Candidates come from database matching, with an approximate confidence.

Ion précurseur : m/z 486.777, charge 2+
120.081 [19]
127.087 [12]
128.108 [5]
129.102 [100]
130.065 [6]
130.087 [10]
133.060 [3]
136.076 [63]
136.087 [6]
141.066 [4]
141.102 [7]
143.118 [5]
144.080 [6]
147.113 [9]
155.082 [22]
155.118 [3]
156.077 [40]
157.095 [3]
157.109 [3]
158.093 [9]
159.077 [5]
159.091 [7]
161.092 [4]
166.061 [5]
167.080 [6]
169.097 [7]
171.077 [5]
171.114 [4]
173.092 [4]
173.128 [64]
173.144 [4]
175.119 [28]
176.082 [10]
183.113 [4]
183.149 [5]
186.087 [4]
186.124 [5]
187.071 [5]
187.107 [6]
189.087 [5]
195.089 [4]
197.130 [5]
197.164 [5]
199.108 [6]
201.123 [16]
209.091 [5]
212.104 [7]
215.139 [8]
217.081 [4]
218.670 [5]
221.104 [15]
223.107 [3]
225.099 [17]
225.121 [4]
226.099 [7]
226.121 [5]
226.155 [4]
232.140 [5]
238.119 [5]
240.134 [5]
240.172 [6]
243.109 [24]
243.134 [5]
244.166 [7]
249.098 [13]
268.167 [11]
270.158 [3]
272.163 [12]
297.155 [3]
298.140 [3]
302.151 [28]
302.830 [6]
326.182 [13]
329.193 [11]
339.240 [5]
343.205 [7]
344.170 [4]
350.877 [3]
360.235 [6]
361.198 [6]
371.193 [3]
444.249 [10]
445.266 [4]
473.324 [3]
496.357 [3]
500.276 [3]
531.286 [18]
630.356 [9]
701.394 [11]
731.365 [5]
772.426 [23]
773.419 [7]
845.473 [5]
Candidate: SIAAVSTPAR (confident)
Modifications: none
Chemical formula: C41H73N13O14
Monoisotopic mass: 971.5400 Da
Explained intensity: 25%
Cleavages seen: 6 of 9
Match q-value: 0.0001
Order taken from the database: S1-I2, A4-V5, P8-A9
Identified fragments:
157.109,y1-H2O
158.093,y1-NH3
173.128,a2
175.119,y1
183.113,b2-H2O
201.123,b2
244.166,a3
272.163,b3
326.182,y3-NH3
343.205,y3
444.249,y4
531.286,y5
630.356,b7
701.394,y7
772.426,y8

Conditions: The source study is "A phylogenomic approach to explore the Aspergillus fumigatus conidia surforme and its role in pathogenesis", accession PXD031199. Experimental condition: material: conidial surface peptides (trypsin shaving); medium: potato dextrose agar. Proteolysis was carried out with trypsin. MS instrument: Q Exactive HF.